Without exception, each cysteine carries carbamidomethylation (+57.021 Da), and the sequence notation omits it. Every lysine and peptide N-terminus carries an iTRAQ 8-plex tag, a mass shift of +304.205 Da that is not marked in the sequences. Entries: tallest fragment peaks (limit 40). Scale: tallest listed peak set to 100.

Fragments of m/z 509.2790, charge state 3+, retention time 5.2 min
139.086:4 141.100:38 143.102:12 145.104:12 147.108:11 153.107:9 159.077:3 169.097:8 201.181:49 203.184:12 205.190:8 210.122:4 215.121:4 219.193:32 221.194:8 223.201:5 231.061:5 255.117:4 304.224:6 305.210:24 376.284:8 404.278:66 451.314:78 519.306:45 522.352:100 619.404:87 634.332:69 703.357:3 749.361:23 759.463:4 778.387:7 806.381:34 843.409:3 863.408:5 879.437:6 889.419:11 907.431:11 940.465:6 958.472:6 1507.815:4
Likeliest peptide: VDDN[Deamidated]GTPAK (99%)
Mods: deamidation on N4
Chemical formula: C51[13C]14H108N16[15N]2O23
Calculated mass: 1524.8245 Da
Precursor mass error: -6.1 ppm
Cleavages seen: 8 of 8
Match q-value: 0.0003
Observed mass: 1524.815 Da
Ion assignments: [(141.100, "PA-CO internal"), (159.077, "GT internal"), (169.097, "PA internal"), (231.061, "DD internal"), (305.210, "intact tag"), (376.284, "a1"), (404.278, "b1"), (451.314, "y1"), (519.306, "b2"), (522.352, "y2"), (619.404, "y3"), (634.332, "b3"), (749.361, "b4"), (759.463, "y5-H2O"), (778.387, "a5"), (806.381, "b5"), (879.437, "a6"), (889.419, "b6-H2O"), (907.431, "b6")]

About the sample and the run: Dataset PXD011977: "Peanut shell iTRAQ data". The material is from Arachis hypogaea. The proteins had been digested by trypsin. Recorded on TripleTOF 5600.